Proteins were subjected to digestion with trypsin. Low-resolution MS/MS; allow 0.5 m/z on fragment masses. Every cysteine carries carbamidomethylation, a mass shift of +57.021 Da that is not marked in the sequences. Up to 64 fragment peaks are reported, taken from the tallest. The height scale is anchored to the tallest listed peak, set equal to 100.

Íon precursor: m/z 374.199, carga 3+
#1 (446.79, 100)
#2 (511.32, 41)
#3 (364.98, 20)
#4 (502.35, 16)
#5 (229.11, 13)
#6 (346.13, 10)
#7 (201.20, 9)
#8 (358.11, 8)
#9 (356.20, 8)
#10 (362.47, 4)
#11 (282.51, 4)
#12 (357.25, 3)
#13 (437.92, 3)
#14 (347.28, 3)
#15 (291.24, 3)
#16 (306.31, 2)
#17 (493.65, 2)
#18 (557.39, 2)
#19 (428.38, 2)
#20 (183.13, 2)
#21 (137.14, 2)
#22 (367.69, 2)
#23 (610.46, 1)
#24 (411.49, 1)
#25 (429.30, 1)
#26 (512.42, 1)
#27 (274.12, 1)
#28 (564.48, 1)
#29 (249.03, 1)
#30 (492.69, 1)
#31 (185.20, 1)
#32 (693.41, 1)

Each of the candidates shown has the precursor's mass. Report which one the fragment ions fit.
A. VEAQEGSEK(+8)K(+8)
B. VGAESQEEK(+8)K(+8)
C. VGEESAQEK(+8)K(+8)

A (VEAQEGSEK(+8)K(+8)).

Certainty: secure
Fragment annotation: y2 291.24, y8²⁺ 446.79, y9²⁺ 511.32, b2 229.11, b4 428.38, b5 557.39, y8-H2O²⁺ 437.92, y9-H2O²⁺ 502.35, a2 201.20